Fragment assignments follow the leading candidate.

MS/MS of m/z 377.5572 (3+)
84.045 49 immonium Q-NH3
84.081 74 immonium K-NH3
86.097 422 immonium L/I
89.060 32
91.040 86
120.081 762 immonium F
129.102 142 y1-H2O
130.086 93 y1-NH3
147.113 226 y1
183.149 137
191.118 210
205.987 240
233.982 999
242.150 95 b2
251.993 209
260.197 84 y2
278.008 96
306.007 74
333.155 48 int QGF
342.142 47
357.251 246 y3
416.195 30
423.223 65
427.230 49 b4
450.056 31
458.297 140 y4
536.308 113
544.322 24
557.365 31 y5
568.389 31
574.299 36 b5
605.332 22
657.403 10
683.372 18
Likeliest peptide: LQQGFVTPLK
Assignment confidence: secure
Alternatives: none in contention
PTMs: none | Formula: C53H87N13O14 | Calculated mass: 1129.6495 Da | Precursor mass error: +0.2 ppm | Bonds covered: 7 of 9 | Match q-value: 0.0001 | Species: Mus musculus | Measured neutral mass: 1129.650 Da | Order not fixed by the main ion series: L1-Q2, Q3-G4

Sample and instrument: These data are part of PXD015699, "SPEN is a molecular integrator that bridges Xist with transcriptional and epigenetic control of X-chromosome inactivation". The biological source of the sample is Mus musculus. Proteins were digested with trypsin. MS/MS on Q Exactive HF-X, fragmentation by HCD.